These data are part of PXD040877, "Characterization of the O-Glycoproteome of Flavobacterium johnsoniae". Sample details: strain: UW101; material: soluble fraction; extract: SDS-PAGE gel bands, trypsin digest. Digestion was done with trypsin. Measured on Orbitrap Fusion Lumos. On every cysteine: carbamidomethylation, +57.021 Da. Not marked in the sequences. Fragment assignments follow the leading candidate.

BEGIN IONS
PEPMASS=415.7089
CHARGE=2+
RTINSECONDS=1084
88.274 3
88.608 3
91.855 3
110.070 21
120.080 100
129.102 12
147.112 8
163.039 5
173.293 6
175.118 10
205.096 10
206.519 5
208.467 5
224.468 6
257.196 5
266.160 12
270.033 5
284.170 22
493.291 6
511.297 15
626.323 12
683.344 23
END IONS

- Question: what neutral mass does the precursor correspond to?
  In daltons, 829.403, from (m/z − 1.00728) × 2.

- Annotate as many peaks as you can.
  y1 +K 147.112
y2 +H 284.170
y5 +AGV 511.297
y6 +D 626.323
y7 +G 683.344
b2 +FG 205.096
y1-H2O 129.102
y2-H2O 266.160
Imm-H 110.070
Imm-F 120.080

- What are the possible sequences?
  FGDAGVHK
Reliability: confident
Other contenders: none